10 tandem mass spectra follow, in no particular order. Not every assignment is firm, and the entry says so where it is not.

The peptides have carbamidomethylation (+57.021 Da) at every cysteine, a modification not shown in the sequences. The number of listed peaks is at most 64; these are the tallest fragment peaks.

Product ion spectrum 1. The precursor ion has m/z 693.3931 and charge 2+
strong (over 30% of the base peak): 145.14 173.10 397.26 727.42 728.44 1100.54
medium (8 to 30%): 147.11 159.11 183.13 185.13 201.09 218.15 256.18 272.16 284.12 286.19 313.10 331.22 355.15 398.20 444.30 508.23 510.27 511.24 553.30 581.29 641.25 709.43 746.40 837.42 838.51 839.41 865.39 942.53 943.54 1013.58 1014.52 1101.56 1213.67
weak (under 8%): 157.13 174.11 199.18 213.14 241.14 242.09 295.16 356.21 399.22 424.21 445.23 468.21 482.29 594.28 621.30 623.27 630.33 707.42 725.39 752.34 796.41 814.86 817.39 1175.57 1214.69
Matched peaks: nothing assigned
Suggested sequence: unknown

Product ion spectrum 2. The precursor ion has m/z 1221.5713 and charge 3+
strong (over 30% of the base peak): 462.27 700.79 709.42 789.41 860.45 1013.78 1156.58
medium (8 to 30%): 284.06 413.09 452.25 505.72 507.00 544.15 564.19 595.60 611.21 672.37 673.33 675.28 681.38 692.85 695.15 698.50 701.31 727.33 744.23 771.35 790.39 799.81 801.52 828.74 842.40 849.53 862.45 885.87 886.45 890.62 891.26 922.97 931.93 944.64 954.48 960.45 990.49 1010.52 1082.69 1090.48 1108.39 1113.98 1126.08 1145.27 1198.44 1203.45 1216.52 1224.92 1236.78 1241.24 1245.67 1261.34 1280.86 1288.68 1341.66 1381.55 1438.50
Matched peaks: nothing assigned
Suggested sequence: unidentified

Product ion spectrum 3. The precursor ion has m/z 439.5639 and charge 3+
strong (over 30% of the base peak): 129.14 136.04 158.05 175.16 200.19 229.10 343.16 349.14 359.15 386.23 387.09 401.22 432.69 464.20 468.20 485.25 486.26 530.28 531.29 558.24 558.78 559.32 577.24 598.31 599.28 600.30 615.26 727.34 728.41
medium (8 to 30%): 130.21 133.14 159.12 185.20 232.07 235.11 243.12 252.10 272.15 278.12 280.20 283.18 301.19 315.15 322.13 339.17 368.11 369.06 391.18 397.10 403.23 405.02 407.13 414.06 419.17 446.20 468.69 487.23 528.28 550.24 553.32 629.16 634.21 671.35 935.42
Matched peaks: 136.04 -> immonium Y, 175.16 -> y1, 243.12 -> y3²⁺, 252.10 -> b3-NH3, 322.13 -> y2, 432.69 -> y6²⁺, 468.20 -> y7²⁺, 485.25 -> y3, 553.32 -> y9²⁺, 598.31 -> y4, 599.28 -> y4+i, 727.34 -> y5, 728.41 -> y5+i, 935.42 -> y7
Suggested sequence: NPGLAHELYFR 99%

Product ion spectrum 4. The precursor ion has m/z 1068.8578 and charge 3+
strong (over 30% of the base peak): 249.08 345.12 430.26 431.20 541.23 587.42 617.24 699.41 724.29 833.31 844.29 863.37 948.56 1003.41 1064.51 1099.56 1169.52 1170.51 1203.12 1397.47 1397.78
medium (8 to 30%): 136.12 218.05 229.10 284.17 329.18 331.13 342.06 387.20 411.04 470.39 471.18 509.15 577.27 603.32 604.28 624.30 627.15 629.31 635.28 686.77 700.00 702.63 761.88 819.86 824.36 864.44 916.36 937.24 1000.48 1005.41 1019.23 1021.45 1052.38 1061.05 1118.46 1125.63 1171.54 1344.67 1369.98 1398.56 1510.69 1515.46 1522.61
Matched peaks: nothing assigned
Suggested sequence: unidentified

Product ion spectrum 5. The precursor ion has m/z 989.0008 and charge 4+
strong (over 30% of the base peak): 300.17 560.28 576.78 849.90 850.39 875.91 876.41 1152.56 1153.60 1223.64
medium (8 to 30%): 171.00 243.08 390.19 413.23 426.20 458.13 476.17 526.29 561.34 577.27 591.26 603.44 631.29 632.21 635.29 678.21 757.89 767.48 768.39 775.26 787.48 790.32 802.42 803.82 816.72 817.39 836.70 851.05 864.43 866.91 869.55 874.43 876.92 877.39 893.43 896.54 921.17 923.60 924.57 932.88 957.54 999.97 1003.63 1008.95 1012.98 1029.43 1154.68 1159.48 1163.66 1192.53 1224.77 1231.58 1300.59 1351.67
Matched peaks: nothing assigned
Suggested sequence: no confident match

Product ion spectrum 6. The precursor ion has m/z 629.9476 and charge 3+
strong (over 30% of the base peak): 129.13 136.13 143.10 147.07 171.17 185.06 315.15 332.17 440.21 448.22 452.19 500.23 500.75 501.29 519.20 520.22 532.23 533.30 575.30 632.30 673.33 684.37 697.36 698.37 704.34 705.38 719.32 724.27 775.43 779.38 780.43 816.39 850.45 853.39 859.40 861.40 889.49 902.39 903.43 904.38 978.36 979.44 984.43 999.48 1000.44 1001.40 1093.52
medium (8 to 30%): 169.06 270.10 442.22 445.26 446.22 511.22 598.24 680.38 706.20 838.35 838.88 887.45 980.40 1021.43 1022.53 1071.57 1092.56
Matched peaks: nothing assigned
Suggested sequence: unidentified

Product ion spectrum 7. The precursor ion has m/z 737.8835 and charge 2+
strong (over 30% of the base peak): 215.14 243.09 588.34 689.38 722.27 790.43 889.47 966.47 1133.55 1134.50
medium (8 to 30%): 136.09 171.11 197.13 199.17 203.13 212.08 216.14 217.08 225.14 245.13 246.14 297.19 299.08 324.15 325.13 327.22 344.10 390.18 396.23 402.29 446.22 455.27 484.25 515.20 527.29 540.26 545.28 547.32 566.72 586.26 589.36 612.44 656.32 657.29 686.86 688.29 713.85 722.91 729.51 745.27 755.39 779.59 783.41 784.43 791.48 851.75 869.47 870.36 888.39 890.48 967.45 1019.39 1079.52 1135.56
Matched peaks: nothing assigned
Suggested sequence: unassigned

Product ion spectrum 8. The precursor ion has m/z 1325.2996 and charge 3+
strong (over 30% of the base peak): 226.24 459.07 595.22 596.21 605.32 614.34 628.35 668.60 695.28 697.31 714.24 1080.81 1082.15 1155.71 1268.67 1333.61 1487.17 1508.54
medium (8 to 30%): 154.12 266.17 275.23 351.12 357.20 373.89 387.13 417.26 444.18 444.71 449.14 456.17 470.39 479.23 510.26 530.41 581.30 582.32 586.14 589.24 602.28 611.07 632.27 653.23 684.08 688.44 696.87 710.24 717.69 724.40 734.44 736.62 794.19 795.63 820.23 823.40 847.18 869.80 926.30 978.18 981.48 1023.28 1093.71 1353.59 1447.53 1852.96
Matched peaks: nothing assigned
Suggested sequence: unassigned

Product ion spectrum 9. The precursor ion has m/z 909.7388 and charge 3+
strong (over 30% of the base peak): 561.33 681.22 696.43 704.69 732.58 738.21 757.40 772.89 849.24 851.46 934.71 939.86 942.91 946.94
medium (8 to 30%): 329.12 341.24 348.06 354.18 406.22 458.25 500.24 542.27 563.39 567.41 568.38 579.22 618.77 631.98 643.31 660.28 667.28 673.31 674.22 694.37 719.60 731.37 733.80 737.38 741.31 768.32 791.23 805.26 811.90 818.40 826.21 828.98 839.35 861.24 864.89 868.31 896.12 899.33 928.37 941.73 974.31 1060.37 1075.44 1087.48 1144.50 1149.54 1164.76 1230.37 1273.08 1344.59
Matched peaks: nothing assigned
Suggested sequence: none found

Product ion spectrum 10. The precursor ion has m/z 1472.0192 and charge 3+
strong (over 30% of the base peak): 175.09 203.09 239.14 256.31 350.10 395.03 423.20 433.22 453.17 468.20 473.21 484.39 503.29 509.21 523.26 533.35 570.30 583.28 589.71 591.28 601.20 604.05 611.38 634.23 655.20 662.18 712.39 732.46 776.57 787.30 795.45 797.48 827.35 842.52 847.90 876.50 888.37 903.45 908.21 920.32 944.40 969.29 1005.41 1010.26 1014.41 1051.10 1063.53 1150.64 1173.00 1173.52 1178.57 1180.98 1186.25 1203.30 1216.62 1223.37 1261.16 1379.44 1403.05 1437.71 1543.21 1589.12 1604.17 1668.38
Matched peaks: nothing assigned
Suggested sequence: no reliable match

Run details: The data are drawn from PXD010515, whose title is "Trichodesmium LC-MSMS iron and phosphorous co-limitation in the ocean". Sample: Trichodesmium erythraeum IMS101. The sample: strain: IMS101. Digestion of the proteins employed trypsin. Recorded on Orbitrap Fusion. Low-resolution MS/MS; allow 0.5 m/z on fragment masses.